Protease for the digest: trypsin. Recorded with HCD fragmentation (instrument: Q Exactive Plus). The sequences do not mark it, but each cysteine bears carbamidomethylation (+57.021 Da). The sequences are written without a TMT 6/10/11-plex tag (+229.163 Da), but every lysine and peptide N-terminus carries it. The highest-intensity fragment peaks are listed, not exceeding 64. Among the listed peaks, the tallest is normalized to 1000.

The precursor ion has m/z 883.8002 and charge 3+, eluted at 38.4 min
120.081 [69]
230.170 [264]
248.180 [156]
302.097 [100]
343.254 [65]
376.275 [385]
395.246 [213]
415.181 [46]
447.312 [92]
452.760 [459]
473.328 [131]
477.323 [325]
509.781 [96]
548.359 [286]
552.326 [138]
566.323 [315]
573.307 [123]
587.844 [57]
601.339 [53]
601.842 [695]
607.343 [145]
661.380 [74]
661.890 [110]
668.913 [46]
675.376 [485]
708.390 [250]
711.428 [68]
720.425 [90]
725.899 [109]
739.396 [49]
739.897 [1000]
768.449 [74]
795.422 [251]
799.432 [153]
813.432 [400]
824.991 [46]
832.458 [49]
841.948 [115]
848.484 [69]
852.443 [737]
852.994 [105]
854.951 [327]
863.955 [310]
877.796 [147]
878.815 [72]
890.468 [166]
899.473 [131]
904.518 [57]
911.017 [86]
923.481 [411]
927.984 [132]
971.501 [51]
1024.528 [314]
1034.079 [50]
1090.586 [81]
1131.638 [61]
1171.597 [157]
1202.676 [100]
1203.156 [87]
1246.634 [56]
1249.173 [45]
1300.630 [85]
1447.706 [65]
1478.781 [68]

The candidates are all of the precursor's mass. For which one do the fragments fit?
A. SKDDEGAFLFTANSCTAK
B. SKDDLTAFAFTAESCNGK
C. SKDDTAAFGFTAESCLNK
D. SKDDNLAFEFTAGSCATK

Selected: D, SKDDNLAFEFTAGSCATK. Matched ions (b and y): 11 for A, 4 for B, 4 for C and 27 for D.

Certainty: high
Peaks accounted for:
y1: 376.275
y2: 477.323
y3: 548.359
y4: 708.390
y5: 795.422
y6: 852.443
y7: 923.481
y8: 1024.528
y9: 1171.597
y10: 1300.630
y11: 1447.706
b3(2+): 395.246
b4: 904.518
b4(2+): 452.760
b5(2+): 509.781
b6: 1131.638
b6(2+): 566.323
b7: 1202.676
b7(2+): 601.842
b8(2+): 675.376
b9: 1478.781
b9(2+): 739.897
b10(2+): 813.432
b11(2+): 863.955
b12(2+): 899.473
b13(2+): 927.984
b14(2+): 971.501
b11-H2O(2+): 854.951
b12-H2O(2+): 890.468
prec-H2O(3+): 877.796
imm F: 120.081
tag ion: 230.170